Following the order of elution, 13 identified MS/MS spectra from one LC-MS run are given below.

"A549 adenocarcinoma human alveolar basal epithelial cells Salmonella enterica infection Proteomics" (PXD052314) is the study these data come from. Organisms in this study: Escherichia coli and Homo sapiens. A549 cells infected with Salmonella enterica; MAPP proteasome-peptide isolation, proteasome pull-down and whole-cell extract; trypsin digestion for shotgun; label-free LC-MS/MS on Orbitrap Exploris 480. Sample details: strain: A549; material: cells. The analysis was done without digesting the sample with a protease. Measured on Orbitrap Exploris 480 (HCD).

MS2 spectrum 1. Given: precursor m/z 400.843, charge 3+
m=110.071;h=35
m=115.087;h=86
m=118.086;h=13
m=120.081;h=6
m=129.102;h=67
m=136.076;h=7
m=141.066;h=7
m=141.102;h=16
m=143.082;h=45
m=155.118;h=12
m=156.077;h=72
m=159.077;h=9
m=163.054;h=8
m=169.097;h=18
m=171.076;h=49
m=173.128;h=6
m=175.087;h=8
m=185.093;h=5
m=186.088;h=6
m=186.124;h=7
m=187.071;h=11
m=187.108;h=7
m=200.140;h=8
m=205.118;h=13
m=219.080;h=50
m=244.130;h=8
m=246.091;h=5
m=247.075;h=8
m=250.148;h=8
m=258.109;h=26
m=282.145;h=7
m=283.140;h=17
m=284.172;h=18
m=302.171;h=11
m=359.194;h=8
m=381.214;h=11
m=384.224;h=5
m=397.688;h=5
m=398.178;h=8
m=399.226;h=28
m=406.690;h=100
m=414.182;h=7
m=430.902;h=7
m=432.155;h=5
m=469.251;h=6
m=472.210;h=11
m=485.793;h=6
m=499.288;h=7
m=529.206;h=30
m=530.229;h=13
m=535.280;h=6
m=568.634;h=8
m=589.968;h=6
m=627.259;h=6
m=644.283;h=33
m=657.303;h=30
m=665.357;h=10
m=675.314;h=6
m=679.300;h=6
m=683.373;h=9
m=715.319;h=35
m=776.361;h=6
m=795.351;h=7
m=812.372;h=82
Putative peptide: AADMPANMDKH
Reliability: 99%
Also possible: none
Calculated monoisotopic mass: 1199.5063 Da
Peak identities:
156.077: y1
284.172: y2
644.283: y5
715.319: y6
812.372: y7
406.690: y7++
472.210: y8++
143.082: b2
258.109: b3
627.259: y5-NH3
795.351: y7-NH3
397.688: y7-H2O++
398.178: y7-NH3++
115.087: a2
141.102: int. PA-CO
159.077: int. AD-CO
169.097: int. PA
186.088: int. AN
187.071: int. AD
219.080: int. DM-CO
244.130: int. DK
246.091: int. NM
247.075: int. DM
283.140: int. PAN
414.182: int. MPAN
432.155: int. ANMD
529.206: int. PANMD
657.303: int. PANMDK
110.071: imm. H

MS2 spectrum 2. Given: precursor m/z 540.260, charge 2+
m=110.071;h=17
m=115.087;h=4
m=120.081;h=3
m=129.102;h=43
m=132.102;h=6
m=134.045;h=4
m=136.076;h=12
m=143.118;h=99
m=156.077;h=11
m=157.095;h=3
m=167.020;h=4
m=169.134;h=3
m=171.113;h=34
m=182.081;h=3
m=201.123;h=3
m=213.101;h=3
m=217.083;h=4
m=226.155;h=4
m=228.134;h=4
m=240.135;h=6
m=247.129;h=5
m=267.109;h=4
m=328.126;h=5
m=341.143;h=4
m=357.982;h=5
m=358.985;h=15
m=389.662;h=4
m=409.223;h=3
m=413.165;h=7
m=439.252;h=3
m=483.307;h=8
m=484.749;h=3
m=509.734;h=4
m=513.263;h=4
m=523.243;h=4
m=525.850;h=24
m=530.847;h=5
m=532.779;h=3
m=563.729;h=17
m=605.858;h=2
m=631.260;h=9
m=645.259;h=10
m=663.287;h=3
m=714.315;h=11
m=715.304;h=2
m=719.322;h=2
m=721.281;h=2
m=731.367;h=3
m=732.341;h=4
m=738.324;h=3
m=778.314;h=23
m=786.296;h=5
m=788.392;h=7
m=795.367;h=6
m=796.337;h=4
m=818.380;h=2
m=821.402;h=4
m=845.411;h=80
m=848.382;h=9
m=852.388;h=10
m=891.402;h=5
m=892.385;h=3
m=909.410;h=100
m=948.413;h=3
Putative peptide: AVGGGSRM[+15.9949]TDL
Reliability: 99%
Also possible: none
Calculated monoisotopic mass: 1078.5077 Da
Peak identities:
132.102: y1
247.129: y2
795.367: y7
852.388: y8
909.410: y9
171.113: b2
228.134: b3
732.341: b8
948.413: b10
731.367: y7-CH4SO
788.392: y8-CH4SO
845.411: y9-CH4SO
891.402: y9-H2O
892.385: y9-NH3
143.118: a2

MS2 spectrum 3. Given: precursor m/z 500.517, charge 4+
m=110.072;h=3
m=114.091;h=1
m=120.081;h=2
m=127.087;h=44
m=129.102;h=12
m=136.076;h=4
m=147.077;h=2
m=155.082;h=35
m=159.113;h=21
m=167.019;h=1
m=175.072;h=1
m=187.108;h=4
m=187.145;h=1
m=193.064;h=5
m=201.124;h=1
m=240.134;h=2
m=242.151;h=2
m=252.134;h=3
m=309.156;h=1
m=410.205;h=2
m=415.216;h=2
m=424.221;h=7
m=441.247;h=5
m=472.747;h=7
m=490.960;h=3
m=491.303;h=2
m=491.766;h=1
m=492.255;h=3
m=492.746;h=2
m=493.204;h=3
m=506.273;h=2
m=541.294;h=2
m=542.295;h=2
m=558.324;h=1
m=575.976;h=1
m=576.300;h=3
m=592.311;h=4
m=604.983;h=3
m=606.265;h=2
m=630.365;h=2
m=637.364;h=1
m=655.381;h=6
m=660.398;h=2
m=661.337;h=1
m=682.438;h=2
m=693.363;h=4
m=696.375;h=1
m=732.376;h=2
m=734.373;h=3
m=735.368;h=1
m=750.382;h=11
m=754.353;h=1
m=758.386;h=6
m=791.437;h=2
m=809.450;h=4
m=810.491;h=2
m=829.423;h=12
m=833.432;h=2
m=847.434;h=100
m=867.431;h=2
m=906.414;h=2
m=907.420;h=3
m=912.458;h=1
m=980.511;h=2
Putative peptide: SVSSGGQHTVLLVKDKEQS
Reliability: 90%
Also possible: none
Calculated monoisotopic mass: 1998.0382 Da
Peak identities:
606.265: y5
734.373: y6
833.432: y7
630.365: y11++
791.437: y14++
575.976: y16+++
604.983: y17+++
187.108: b2
159.113: a2
110.072: imm. H

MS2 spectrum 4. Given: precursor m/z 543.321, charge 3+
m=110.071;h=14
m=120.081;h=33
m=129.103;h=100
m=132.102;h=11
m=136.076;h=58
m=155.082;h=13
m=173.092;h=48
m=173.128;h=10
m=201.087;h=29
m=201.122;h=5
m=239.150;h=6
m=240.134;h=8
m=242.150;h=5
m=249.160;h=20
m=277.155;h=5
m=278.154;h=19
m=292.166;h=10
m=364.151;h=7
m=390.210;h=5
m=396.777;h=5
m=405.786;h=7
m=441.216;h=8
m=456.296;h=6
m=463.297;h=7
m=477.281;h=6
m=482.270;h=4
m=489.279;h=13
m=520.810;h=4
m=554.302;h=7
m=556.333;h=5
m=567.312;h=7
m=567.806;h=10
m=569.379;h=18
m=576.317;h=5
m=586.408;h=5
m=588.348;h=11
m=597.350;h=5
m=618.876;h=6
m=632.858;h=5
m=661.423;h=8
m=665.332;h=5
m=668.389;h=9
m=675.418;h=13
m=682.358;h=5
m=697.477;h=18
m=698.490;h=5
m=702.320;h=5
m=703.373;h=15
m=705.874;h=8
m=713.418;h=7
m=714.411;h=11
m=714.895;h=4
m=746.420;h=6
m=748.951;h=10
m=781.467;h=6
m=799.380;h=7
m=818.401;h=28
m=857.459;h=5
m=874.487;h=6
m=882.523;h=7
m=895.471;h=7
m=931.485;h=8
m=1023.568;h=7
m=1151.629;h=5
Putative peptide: VRSILKIDDVVNTR
Reliability: 99%
Also possible: none
Calculated monoisotopic mass: 1626.9417 Da
Peak identities:
390.210: y3
489.279: y4
588.348: y5
703.373: y6
818.401: y7
931.485: y8
456.296: b4
569.379: b5
697.477: b6
405.786: b7++
463.297: b8++
520.810: b9++
239.150: b2-NH3
120.081: b2-NH3++
396.777: b7-H2O++
668.389: b12-NH3++
Further peaks fit a co-eluting peptide: AEYIQKNVQLYKM [z=3] - b2 201.087, y2 278.154, b3 364.151, y3 441.216, y4 554.302, y5 682.358, y7 895.471, y8 1023.568, y9 1151.629

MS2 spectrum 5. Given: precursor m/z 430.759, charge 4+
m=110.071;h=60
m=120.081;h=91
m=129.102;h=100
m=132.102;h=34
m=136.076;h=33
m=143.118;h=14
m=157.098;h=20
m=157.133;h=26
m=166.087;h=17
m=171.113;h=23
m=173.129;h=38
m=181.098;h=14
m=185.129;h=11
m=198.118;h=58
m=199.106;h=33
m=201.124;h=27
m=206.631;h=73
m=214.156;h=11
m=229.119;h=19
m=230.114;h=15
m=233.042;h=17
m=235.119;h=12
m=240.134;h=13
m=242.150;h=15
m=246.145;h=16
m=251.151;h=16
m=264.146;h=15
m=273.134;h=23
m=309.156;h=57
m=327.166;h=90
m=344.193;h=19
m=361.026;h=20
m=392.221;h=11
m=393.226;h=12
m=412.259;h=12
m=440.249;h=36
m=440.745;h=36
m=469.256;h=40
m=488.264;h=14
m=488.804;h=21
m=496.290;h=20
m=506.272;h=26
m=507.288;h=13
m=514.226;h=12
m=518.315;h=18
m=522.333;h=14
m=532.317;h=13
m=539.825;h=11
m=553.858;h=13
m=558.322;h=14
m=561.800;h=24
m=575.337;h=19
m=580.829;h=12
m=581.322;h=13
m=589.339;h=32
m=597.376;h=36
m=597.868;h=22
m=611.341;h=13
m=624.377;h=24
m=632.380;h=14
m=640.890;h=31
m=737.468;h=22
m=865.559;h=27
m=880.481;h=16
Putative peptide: PTQISSLQKLKHLNL
Reliability: 99%
Also possible: none
Calculated monoisotopic mass: 1719.0043 Da
Peak identities:
132.102: y1
246.145: y2
496.290: y4
624.377: y5
737.468: y6
865.559: y7
553.858: y9++
597.376: y10++
640.890: y11++
199.106: b2
327.166: b3
440.249: b4
229.119: y2-NH3
240.134: y4-NH3++
488.804: y8-NH3++
632.380: y11-NH3++
181.098: b2-H2O
309.156: b3-H2O
539.825: b10-H2O++
171.113: a2
110.071: imm. H

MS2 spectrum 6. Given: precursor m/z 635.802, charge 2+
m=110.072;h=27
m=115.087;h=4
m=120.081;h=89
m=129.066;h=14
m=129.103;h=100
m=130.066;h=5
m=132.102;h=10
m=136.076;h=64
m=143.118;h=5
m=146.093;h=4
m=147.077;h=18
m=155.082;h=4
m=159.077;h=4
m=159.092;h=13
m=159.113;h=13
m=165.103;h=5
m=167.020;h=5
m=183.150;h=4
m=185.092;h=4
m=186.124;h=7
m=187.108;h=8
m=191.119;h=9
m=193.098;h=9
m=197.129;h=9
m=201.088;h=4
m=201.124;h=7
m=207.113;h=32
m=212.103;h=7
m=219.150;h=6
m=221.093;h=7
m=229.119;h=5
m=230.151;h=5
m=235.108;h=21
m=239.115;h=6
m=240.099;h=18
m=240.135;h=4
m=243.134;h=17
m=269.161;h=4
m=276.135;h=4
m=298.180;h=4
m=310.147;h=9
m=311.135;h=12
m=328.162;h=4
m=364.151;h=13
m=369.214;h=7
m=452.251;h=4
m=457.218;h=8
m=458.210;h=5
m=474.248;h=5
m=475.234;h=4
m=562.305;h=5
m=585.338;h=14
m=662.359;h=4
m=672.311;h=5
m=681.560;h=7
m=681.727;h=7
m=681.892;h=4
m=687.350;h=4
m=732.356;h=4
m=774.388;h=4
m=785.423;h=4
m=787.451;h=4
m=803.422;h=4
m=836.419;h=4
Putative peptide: AYEAPSLATGYGA
Reliability: 90%
Also possible: none
Calculated monoisotopic mass: 1269.5877 Da
Peak identities:
147.077: y2
836.419: y9
235.108: b2
364.151: b3
732.356: b7
129.066: y2-H2O
207.113: a2
298.180: int. PSL
369.214: int. APSL
136.076: imm. Y

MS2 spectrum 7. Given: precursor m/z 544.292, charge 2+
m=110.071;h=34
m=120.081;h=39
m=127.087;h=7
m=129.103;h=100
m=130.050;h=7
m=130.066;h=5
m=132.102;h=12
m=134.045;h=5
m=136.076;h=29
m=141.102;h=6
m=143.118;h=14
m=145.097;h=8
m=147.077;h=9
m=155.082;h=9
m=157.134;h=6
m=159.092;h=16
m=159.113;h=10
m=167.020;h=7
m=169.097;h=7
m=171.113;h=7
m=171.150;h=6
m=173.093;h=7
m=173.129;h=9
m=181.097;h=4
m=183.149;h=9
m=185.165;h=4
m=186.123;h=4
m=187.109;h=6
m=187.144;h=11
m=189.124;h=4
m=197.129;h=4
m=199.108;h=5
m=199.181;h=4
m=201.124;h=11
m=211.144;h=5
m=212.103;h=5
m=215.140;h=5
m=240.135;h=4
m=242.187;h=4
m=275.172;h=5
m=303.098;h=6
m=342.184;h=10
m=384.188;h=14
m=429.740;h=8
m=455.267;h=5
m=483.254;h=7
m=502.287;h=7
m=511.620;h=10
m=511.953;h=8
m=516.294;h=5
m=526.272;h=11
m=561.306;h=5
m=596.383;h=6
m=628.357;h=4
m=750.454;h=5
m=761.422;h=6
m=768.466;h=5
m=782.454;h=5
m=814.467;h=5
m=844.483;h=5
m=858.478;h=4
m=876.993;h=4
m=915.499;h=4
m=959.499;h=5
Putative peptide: ATGPSIKIWD
Reliability: 90%
Also possible: none
Calculated monoisotopic mass: 1086.5710 Da
Peak identities:
134.045: y1
561.306: y4
761.422: y6
858.478: y7
429.740: y7++
915.499: y8
173.093: b2
768.466: b8
155.082: b2-H2O
212.103: b3-H2O
750.454: b8-H2O
145.097: a2
159.092: imm. W

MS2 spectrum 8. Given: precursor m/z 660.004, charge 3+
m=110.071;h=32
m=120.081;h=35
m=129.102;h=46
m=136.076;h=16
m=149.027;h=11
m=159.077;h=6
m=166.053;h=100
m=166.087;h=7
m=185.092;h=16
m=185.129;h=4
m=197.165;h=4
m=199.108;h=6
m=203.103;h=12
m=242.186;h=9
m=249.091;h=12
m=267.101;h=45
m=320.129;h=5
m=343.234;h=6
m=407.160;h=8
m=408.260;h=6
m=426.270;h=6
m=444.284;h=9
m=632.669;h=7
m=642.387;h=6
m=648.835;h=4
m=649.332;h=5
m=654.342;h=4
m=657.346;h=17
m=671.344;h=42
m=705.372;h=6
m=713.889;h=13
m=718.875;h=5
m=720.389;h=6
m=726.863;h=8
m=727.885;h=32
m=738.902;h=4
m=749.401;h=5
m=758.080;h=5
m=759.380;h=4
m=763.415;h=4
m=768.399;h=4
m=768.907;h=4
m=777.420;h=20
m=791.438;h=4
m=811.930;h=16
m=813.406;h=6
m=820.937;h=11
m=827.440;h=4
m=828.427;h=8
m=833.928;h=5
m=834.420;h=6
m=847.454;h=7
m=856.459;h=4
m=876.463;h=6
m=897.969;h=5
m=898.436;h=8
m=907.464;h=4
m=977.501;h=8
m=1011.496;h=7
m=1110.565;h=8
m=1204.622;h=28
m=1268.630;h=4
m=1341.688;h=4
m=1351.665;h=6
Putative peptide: KLTTPTYGDLNHLVSATM[+15.9949]
Reliability: 99%
Also possible: none
Calculated monoisotopic mass: 1976.9877 Da
Peak identities:
166.053: y1
267.101: y2
242.186: b2
343.234: b3
444.284: b4
642.387: b6
977.501: b9
1204.622: b11
1341.688: b12
671.344: b12++
727.885: b13++
777.420: b14++
820.937: b15++
856.459: b16++
203.103: y2-CH4SO
249.091: y2-H2O
320.129: y3-H2O
407.160: y4-H2O
426.270: b4-H2O
718.875: b13-H2O++
768.907: b14-NH3++
811.930: b15-H2O++
847.454: b16-H2O++
897.969: b17-H2O++
159.077: int. SA
199.108: int. TP
110.071: imm. H
136.076: imm. Y

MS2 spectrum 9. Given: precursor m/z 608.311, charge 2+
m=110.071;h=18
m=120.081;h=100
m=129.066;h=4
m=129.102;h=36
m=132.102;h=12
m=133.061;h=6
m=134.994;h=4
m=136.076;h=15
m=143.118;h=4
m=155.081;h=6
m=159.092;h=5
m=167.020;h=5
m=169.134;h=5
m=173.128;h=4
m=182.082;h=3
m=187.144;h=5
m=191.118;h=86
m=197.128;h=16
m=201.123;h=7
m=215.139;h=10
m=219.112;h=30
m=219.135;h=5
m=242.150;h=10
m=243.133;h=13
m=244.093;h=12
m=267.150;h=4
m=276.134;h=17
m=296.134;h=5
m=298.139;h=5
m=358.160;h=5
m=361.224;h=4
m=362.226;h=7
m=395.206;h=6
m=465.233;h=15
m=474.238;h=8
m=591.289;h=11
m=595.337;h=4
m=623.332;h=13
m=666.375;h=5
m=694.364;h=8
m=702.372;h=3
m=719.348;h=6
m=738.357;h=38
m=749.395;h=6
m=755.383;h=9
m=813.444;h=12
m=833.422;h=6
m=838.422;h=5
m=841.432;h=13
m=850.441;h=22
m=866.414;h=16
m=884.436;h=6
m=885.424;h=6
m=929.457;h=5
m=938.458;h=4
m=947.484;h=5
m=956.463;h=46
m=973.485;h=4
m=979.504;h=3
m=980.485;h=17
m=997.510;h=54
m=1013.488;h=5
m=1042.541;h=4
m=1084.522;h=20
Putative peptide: AFFTRAFDQI
Reliability: 90%
Also possible: AFFTRAFDQL (5%)
These differ only by I and L, which have the same mass.
Calculated monoisotopic mass: 1214.6084 Da
Peak identities, taking the likeliest candidate:
132.102: y1
749.395: y6
850.441: y7
997.510: y8
219.112: b2
623.332: b5
694.364: b6
841.432: b7
956.463: b8
1084.522: b9
242.150: y2-H2O
243.133: y2-NH3
358.160: y3-NH3
833.422: y7-NH3
979.504: y8-H2O
980.485: y8-NH3
938.458: b8-H2O
191.118: a2
595.337: a5
666.375: a6
813.444: a7
244.093: int. DQ
120.081: imm. F

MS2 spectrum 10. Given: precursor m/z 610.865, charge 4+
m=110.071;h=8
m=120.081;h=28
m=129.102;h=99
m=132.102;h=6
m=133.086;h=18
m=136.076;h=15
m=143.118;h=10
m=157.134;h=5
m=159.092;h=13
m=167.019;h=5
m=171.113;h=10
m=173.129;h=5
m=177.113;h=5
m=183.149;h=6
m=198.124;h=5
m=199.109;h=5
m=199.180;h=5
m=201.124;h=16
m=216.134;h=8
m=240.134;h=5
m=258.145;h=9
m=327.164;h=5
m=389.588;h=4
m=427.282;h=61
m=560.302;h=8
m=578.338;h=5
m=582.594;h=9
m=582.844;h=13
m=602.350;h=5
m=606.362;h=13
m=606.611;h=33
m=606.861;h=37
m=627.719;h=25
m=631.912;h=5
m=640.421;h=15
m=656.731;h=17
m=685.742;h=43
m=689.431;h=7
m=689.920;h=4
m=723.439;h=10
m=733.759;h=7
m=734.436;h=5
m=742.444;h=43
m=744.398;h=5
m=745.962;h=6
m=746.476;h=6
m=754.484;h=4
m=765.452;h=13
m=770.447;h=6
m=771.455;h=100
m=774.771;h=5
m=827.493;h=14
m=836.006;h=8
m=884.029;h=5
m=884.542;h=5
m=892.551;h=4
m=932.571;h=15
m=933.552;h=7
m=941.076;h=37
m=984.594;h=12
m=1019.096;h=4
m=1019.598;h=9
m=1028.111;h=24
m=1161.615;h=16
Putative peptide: KSGLSSPIYIDLRGIVSRPRLL
Reliability: 99%
Also possible: none
Calculated monoisotopic mass: 2439.4326 Da
Peak identities:
132.102: y1
389.588: y10+++
640.421: y11++
427.282: y11+++
836.006: y14++
892.551: y15++
941.076: y16++
627.719: y16+++
984.594: y17++
656.731: y17+++
1028.111: y18++
685.742: y18+++
723.439: y19+++
742.444: y20+++
771.455: y21+++
216.134: b2
560.302: b6
770.447: b8
1161.615: b11
631.912: y11-NH3++
745.962: y13-NH3++
827.493: y14-NH3++
884.029: y15-NH3++
932.571: y16-NH3++
1019.096: y18-H2O++
1019.598: y18-NH3++
198.124: b2-H2O
199.109: b2-NH3
606.362: precursor-H2O++++
606.611: precursor-NH3++++
143.118: int. GL-CO
171.113: int. GL
173.129: int. LS-CO
201.124: int. LS
240.134: int. SGL-H2O
258.145: int. SGL
136.076: imm. Y
606.861: precursor-NH3++++ iso1

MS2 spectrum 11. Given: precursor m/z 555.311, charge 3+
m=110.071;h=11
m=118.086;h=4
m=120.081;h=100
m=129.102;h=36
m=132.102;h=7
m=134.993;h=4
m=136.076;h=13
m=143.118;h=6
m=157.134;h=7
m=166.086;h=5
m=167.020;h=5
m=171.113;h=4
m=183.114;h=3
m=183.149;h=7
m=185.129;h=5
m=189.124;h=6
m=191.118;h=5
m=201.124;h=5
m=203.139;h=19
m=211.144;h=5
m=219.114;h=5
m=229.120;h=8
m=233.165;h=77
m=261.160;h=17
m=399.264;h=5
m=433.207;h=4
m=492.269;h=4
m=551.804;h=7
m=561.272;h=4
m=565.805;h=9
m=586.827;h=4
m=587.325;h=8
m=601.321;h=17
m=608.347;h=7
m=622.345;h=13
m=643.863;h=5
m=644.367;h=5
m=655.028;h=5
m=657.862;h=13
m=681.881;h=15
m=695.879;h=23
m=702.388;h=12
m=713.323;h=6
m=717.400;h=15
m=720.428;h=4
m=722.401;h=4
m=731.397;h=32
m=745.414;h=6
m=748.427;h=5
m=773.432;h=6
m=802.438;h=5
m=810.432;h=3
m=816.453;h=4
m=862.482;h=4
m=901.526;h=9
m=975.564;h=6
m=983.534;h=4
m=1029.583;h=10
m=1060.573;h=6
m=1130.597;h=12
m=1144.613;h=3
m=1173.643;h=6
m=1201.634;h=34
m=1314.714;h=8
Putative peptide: FIGDGAKLVRDAFALA
Reliability: 99%
Also possible: none
Calculated monoisotopic mass: 1662.9093 Da
Peak identities:
203.139: y2
862.482: y8
975.564: y9
702.388: y14++
261.160: b2
433.207: b4
561.272: b6
802.438: b8
901.526: b9
586.827: b11++
622.345: b12++
695.879: b13++
731.397: b14++
185.129: y2-H2O
233.165: a2
143.118: int. IG-CO
171.113: int. IG
191.118: int. AF-CO
219.114: int. AF
120.081: imm. F

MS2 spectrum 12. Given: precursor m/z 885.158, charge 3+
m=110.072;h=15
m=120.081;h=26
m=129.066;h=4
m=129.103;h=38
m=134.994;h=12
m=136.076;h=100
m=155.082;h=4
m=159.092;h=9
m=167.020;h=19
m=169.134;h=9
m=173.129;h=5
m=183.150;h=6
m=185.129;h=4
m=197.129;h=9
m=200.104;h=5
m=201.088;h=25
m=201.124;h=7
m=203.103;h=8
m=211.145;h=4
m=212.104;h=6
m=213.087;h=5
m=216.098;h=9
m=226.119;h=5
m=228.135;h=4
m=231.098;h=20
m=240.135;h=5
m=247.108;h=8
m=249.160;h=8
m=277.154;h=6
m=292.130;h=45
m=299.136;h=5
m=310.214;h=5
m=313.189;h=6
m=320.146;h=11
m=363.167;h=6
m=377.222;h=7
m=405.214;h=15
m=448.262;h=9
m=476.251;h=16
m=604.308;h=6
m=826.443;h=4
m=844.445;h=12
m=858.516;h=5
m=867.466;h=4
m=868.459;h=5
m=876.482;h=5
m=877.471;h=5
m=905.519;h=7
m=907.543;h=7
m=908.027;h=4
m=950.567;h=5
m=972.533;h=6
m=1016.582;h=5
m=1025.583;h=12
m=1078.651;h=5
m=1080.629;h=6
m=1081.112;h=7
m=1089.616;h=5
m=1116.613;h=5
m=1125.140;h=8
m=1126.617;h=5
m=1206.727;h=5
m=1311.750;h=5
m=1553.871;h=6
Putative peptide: GAYLAQPLLREVLEKQPVLSQTEA
Reliability: 90%
Also possible: none
Calculated monoisotopic mass: 2652.4487 Da
Peak identities:
320.146: y3
844.445: y8
1025.583: y18++
1089.616: y19++
1125.140: y20++
129.066: b2
292.130: b3
405.214: b4
476.251: b5
604.308: b6
1311.750: b12
1553.871: b14
905.519: b16++
201.088: y2-H2O
1016.582: y18-H2O++
1116.613: y20-NH3++
377.222: a4
169.134: int. PV-CO
173.129: int. LS-CO
183.150: int. PL-CO
185.129: int. LA
197.129: int. PV
200.104: int. AQ
201.124: int. LS
203.103: int. TE-CO
211.145: int. PL
213.087: int. TE-H2O
216.098: int. SQ
226.119: int. QP
231.098: int. TE
249.160: int. YL-CO
277.154: int. YL
310.214: int. PVL
313.189: int. LAQ
136.076: imm. Y

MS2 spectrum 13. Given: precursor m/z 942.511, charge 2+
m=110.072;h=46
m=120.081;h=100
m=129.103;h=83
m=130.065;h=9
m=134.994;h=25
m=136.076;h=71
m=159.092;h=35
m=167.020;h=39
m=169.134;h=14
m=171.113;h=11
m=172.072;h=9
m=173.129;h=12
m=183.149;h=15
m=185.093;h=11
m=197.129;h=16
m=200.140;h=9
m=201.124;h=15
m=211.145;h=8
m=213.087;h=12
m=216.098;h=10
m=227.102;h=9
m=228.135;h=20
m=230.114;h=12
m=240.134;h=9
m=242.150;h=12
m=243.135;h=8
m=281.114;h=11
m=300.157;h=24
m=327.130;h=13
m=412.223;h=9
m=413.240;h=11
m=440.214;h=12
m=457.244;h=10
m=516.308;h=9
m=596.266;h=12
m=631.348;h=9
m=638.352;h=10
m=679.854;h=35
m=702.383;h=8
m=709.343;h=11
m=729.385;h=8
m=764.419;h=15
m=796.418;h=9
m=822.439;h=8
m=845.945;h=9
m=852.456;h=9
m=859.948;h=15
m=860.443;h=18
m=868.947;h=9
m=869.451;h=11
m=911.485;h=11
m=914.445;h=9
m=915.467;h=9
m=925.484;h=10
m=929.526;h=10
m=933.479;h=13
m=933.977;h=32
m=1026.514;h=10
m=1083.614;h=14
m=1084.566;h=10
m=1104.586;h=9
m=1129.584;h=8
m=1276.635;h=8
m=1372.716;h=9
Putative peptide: LGELVGMTPEIIQKLQD
Reliability: 90%
Also possible: none
Calculated monoisotopic mass: 1883.0074 Da
Peak identities:
631.348: y5
1083.614: y9
1372.716: y12
171.113: b2
300.157: b3
413.240: b4